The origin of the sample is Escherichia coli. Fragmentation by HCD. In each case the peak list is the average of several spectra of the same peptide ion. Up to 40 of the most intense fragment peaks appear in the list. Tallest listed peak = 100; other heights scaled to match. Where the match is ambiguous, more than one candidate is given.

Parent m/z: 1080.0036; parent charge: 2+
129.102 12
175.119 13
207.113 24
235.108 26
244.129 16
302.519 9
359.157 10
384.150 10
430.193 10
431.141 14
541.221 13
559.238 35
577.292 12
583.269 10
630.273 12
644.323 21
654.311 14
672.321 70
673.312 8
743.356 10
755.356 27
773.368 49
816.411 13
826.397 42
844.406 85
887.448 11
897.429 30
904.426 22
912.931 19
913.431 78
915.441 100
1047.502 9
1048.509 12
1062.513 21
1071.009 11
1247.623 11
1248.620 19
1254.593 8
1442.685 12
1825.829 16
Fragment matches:
175.12 → y1
577.29 → y5
1048.51 → y9
1248.62 → y11
1442.69 → y13
1825.83 → y17
913.43 → y17²⁺
235.11 → b2
904.43 → y17-H2O²⁺
207.11 → a2
1071.01 → parent-H2O²⁺
384.15 → PNGD internal
Putative peptide: SFVPNGDGHSIQN(deam)EVSSVER
Confidence: 65%
Other possibilities: SFVPN(deam)GDGHSIQNEVSSVER (20%)
Same sequence; the site is what is uncertain.